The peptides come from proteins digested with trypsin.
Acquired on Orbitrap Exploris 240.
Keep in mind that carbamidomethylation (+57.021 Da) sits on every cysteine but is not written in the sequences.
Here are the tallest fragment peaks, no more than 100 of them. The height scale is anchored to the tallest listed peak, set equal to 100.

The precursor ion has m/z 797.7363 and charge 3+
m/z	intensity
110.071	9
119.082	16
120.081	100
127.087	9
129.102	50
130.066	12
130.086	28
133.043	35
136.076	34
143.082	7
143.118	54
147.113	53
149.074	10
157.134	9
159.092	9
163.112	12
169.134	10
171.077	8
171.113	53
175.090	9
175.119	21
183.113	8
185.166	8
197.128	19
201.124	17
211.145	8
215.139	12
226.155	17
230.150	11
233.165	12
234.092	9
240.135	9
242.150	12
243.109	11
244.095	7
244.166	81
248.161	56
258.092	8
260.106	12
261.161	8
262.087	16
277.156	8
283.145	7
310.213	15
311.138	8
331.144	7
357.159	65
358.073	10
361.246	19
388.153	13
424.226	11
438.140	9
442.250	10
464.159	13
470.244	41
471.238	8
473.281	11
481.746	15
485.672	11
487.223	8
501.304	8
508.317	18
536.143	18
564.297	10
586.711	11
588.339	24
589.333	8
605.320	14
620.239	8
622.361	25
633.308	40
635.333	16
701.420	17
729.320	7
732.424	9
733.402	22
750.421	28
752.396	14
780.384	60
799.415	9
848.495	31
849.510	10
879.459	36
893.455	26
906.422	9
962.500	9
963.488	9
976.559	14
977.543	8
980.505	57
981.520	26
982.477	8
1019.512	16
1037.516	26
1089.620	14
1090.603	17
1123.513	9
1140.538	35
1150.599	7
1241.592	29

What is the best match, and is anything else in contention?
CPVLYFLSGLTCTEQNFITK [fairly high]

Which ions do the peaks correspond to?
immonium F = 120.081 | y1-H2O = 129.102 | y1-NH3 = 130.086 | a1 = 133.043 | immonium Y = 136.076 | int(GL-CO) = 143.118 | y1 = 147.113 | int(PV-CO) = 169.134 | int(GL) = 171.113 | int(LS-H2O) = 183.113 | int(PV) = 197.128 | int(LS) = 201.124 | int(LT) = 215.139 | y2-H2O = 230.150 | int(FL-CO) = 233.165 | int(TC-CO) = 234.092 | int(QN) = 243.109 | y2 = 248.161 | b2 = 258.092 | int(FL) = 261.161 | int(TC) = 262.087 | int(LY) = 277.156 | int(YF-CO) = 283.145 | int(PVL) = 310.213 | int(YF) = 311.138 | b3 = 357.159 | y3 = 361.246 | int(LYF) = 424.226 | a4 = 442.250 | b4 = 470.244 | int(PVLY) = 473.281 | y8-H2O^2 = 481.746 | y4 = 508.317 | y5 = 622.361 | b5 = 633.308 | y6-NH3 = 733.402 | y6 = 750.421 | b6 = 780.384 | y7 = 879.459 | b7 = 893.455 | y8-H2O = 962.500 | y8-NH3 = 963.488 | b8 = 980.505 | b9-H2O = 1019.512 | b9 = 1037.516 | y9-NH3 = 1123.513 | y9 = 1140.538 | b10 = 1150.599 | y10 = 1241.592

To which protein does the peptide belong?
S-formylglutathione hydrolase (ESD, A0A5F9CIR3), residues 111 to 130; number of other genes with the same peptide: 1.